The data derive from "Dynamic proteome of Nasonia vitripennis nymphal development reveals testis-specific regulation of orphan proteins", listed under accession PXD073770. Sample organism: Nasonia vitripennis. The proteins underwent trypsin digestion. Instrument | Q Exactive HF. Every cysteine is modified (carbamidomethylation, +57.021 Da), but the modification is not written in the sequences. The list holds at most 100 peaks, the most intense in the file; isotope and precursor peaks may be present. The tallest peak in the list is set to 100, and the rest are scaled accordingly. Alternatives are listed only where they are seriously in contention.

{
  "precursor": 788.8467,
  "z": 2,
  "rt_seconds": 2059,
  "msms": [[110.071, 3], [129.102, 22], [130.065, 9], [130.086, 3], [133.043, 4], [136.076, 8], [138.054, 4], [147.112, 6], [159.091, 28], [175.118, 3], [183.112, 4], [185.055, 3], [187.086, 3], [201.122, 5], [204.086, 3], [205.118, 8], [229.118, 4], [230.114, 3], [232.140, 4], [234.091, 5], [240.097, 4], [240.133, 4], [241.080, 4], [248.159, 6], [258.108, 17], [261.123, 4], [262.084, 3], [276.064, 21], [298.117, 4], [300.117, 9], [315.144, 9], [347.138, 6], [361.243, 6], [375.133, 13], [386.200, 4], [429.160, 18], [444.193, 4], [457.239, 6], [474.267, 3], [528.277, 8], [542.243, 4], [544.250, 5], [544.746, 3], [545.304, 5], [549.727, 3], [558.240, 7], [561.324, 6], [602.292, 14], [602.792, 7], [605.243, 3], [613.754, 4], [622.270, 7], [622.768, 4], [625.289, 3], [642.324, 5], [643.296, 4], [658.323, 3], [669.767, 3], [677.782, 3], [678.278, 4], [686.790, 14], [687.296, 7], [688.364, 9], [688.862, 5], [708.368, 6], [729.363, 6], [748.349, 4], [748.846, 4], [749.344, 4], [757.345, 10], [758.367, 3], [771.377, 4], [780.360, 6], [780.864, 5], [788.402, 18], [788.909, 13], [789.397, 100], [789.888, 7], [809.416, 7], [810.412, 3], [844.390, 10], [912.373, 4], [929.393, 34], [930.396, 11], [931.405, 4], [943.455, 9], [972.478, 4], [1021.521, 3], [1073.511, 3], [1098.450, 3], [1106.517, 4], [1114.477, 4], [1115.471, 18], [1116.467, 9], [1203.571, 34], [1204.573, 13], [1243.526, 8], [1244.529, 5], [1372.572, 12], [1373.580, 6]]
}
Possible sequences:
#1 KQEAANDGDWQEVS (near certain, 99%)
Formula: C65H97N19O27
Monoisotopic mass: 1575.6801 Da
Mass error: -0.8 ppm
Matched intensity: 30%
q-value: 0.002
Assigned peaks:
205.118,y2 +VS
386.200,b3 +KQE
457.239,b4 +A
528.277,b5 +A
642.324,b6 +N
757.345,b7 +D
929.393,b9 +GD
1115.471,b10 +W
558.240,b10^2
1243.526,b11 +Q
622.270,b11^2
1372.572,b12 +E
686.790,b12^2
240.133,b2-NH3
625.289,b6-NH3
912.373,b9-NH3
1098.450,b10-NH3
549.727,b10-NH3^2
613.754,b11-NH3^2
677.782,b12-H2O^2
678.278,b12-NH3^2
159.091,Imm-W
622.768,b11^2 13C
687.296,b12^2 13C
930.396,b9 13C
931.405,b9 13C2
1116.467,b10 13C
1244.529,b11 13C
1373.580,b12 13C